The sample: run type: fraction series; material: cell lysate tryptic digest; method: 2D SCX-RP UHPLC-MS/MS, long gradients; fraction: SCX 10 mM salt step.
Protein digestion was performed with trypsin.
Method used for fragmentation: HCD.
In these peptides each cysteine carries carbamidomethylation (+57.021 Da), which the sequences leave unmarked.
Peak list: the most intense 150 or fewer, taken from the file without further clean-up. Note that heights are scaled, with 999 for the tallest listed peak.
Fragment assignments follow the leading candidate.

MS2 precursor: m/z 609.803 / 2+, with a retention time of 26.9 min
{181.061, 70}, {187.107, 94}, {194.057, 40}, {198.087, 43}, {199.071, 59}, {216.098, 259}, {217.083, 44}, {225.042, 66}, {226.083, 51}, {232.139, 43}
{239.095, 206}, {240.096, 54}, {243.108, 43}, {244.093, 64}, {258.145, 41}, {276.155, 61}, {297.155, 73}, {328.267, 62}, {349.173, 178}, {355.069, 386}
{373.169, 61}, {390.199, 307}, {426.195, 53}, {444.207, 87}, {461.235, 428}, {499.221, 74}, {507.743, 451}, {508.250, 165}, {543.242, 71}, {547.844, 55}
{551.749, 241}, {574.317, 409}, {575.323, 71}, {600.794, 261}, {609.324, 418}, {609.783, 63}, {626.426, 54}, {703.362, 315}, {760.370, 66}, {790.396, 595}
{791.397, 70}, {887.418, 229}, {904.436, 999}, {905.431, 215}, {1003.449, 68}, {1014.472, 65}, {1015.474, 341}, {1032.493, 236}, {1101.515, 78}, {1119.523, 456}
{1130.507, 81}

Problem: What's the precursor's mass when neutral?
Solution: (m/z − 1.00728) × 2 = 1217.591 Da.

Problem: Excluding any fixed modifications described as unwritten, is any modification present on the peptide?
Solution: Yes (deamidation on Q6).

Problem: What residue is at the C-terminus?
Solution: Lysine, symbol K.

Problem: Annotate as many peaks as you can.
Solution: y2 +EK at 276.155, y3 +N at 390.199, y4 +A at 461.235, y5 +L at 574.317, y6 +Q[Deamidated] at 703.362, y7 +S at 790.396, y8 +N at 904.436, y9 +Q at 1032.493, y10 +S at 1119.523, b2 +VS at 187.107, y2-H2O at 258.145, y3-NH3 at 373.169, y4-NH3 at 444.207, y8-NH3 at 887.418, y9-NH3 at 1015.474, y9-H2O(2+) at 507.743, y10-H2O at 1101.515, y10-NH3(2+) at 551.749, b3-H2O at 297.155, precursor-H2O(2+) at 600.794, internal SQ-H2O at 198.087, internal SQ[Deamidated]-H2O at 199.071, internal SQ at 216.098, internal SQ[Deamidated] at 217.083, internal NE-H2O at 226.083, internal QN at 243.108, internal NE at 244.093, y9-H2O(2+) 13C at 508.250, y5 13C at 575.323, y7 13C at 791.397

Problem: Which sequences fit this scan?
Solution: VSQNSQ[Deamidated]LANEK
Conf.: high
Lower-ranked matches: none

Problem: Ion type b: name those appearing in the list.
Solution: b2.

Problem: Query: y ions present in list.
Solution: y2, y3, y4, y5, y6, y7, y8, y9 and y10.